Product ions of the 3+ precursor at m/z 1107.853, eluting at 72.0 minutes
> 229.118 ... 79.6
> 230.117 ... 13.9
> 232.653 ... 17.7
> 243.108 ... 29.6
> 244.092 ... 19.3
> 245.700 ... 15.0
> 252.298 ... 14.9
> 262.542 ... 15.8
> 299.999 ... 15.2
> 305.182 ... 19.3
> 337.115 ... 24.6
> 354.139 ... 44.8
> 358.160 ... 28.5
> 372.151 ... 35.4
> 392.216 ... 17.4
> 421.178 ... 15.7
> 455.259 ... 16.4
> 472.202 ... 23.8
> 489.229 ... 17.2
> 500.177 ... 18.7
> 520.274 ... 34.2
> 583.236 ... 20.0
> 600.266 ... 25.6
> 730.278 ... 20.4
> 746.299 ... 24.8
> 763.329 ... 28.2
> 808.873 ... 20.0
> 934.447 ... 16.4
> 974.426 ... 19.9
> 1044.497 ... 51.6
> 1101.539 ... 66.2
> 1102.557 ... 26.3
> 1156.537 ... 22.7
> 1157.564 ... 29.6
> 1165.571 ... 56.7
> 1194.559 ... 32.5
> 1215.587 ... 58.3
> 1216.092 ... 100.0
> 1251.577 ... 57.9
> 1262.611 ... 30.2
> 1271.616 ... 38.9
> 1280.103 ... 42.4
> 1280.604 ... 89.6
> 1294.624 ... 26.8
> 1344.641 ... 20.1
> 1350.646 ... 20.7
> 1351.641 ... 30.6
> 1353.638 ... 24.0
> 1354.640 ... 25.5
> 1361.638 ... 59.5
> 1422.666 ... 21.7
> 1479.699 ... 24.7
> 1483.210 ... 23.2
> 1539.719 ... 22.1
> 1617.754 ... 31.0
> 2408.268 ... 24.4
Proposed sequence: DIENQYETQITQIEHEVSSSGQE[Carbamidomethyl]VQSSAK
Match confidence: 0.65
Could also be: none found
Precursor neutral mass: 3320.537 Da
Marked peaks: b2 229.118, y3 305.182, internal ENQ-H2O 354.139, b3 358.160, internal ENQ 372.151, y4 392.216, b4 472.202, y5 520.274, b5-NH3 583.236, b5 600.266, b6-NH3 746.299, b6 763.329, y15++ 808.873, y19++ 1044.497, y21-NH3++ 1156.537, y22++ 1215.587, y22++ iso1 1216.092, y12 1251.577, y23-NH3++ 1271.616, y23++ 1280.103, y23++ iso1 1280.604, y13 1350.646, y13 iso1 1351.641, y24++ 1361.638, y14 1479.699

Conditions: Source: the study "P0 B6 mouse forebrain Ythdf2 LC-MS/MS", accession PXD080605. Sample species: Mus musculus. Conditions of this sample: strain: C57BL/6; material: forebrain; time: postnatal day 0; genotype: wild type; treatment: Ythdf2 antibody pull-down; extract: co-immunoprecipitation, in-gel digest. Protein digestion was performed with trypsin. Instrument and fragmentation method: Q Exactive Plus, HCD.